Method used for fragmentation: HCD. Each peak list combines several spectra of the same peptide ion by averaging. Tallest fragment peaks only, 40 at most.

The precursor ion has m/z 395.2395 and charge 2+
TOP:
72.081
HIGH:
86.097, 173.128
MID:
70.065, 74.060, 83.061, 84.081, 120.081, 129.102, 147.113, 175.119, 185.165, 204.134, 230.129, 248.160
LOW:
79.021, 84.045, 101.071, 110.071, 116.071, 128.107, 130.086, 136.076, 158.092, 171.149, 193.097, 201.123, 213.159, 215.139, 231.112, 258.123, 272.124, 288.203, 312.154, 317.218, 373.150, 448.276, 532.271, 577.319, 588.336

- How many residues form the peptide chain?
  7 residues long.

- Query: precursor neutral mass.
  Using (m/z − 1.00728) × 2, the mass is 788.464 Da.

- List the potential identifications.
  VLESLTK
Probability: 99%

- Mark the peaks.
  72.081 (imm V); 74.060 (imm T); 84.045 (imm E-H2O); 84.081 (imm K-NH3); 86.097 (imm L/I); 129.102 (y1-H2O); 130.086 (y1-NH3); 147.113 (y1); 173.128 (int(SL-CO)); 185.165 (a2); 201.123 (int(SL)); 213.159 (b2); 215.139 (int(LT)); 248.160 (y2); 448.276 (y4); 577.319 (y5)